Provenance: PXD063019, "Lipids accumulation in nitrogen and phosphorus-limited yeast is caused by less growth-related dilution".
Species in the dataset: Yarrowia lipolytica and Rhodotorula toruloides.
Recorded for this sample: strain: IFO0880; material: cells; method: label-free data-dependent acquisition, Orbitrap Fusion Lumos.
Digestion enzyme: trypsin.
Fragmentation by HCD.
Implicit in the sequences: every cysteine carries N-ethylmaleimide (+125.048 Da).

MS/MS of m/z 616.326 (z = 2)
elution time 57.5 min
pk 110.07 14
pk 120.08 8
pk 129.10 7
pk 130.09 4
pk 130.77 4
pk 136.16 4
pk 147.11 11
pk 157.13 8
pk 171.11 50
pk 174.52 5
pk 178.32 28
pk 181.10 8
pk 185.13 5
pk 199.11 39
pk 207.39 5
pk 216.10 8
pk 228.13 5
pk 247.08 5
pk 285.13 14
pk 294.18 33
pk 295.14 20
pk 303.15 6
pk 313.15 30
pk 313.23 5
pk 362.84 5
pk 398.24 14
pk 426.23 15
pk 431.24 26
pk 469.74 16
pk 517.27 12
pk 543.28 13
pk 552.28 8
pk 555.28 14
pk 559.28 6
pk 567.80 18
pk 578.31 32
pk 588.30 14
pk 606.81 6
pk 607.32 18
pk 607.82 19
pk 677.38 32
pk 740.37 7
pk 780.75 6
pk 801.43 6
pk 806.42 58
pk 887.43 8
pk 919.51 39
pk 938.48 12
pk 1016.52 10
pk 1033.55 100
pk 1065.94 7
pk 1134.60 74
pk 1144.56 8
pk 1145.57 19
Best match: PTNLEVFHFK, near certain
Explained intensity: 82%
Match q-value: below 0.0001
Neutral mass: 1230.637 Da
Peak annotations:
pk 110.07 14 "Imm-H"
pk 120.08 8 "Imm-F"
pk 129.10 7 "y1-H2O"
pk 130.09 4 "y1-NH3"
pk 130.77 4 "unknown"
pk 136.16 4 "unknown"
pk 147.11 11 "y1"
pk 157.13 8 "unknown"
pk 171.11 50 "a2"
pk 174.52 5 "unknown"
pk 178.32 28 "unknown"
pk 181.10 8 "b2-H2O"
pk 185.13 5 "unknown"
pk 199.11 39 "b2"
pk 207.39 5 "unknown"
pk 216.10 8 "internal-TN"
pk 228.13 5 "internal-NL"
pk 247.08 5 "unknown"
pk 285.13 14 "internal-FH"
pk 294.18 33 "y2"
pk 295.14 20 "b3-H2O"
pk 303.15 6 "unknown"
pk 313.15 30 "b3"
pk 313.23 5 "unknown"
pk 362.84 5 "unknown"
pk 398.24 14 "a4"
pk 426.23 15 "b4"
pk 431.24 26 "y3"
pk 469.74 16 "b8++"
pk 517.27 12 "y8++"
pk 543.28 13 "b9++"
pk 552.28 8 "unknown"
pk 555.28 14 "b5"
pk 559.28 6 "unknown"
pk 567.80 18 "y9++"
pk 578.31 32 "y4"
pk 588.30 14 "unknown"
pk 606.81 6 "unknown"
pk 607.32 18 "precursor-H2O++"
pk 607.82 19 "precursor-NH3++"
pk 677.38 32 "y5"
pk 740.37 7 "unknown"
pk 780.75 6 "unknown"
pk 801.43 6 "unknown"
pk 806.42 58 "y6"
pk 887.43 8 "unknown"
pk 919.51 39 "y7"
pk 938.48 12 "b8"
pk 1016.52 10 "y8-NH3"
pk 1033.55 100 "y8"
pk 1065.94 7 "unknown"
pk 1134.60 74 "y9"
pk 1144.56 8 "unknown"
pk 1145.57 19 "unknown"